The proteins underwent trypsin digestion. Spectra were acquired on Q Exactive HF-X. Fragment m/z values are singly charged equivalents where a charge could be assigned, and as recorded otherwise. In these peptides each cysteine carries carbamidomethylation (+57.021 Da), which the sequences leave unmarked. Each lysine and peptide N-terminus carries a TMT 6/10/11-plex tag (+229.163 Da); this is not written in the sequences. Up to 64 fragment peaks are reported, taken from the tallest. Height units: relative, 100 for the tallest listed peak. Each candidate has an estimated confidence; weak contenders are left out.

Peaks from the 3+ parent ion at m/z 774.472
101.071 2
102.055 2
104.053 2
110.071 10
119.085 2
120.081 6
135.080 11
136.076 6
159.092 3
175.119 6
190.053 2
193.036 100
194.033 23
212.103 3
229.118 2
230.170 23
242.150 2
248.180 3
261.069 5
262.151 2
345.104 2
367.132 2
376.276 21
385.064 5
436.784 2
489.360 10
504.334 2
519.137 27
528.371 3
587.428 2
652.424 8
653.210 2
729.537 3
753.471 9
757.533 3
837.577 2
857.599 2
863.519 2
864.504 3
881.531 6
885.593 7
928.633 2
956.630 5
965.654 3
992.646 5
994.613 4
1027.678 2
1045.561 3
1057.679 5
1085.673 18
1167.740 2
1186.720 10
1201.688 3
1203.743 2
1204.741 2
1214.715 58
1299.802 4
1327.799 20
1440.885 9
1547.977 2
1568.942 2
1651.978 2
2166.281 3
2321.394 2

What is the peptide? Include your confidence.
KGIQAEEILQTYLK, firm

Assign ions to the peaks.
376.276 [y1]; 489.360 [y2]; 652.424 [y3]; 753.471 [y4]; 881.531 [y5]; 994.613 [y6]; 587.428 [b1]; 757.533 [b3]; 885.593 [b4]; 956.630 [b5]; 1085.673 [b6]; 1214.715 [b7]; 1327.799 [b8]; 1440.885 [b9]; 1568.942 [b10]; 863.519 [y5-H2O]; 864.504 [y5-NH3]; 1651.978 [b11-H2O]; 729.537 [a3]; 857.599 [a4]; 928.633 [a5]; 1057.679 [a6]; 1186.720 [a7]; 1299.802 [a8]; 2321.394 [parent]; 101.071 [imm Q]; 102.055 [imm E]; 136.076 [imm Y]; 230.170 [whole tag]

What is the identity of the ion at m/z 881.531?
What appears at m/z 881.531 is y5, namely the last 5 residues (QTYLK), charge 1+.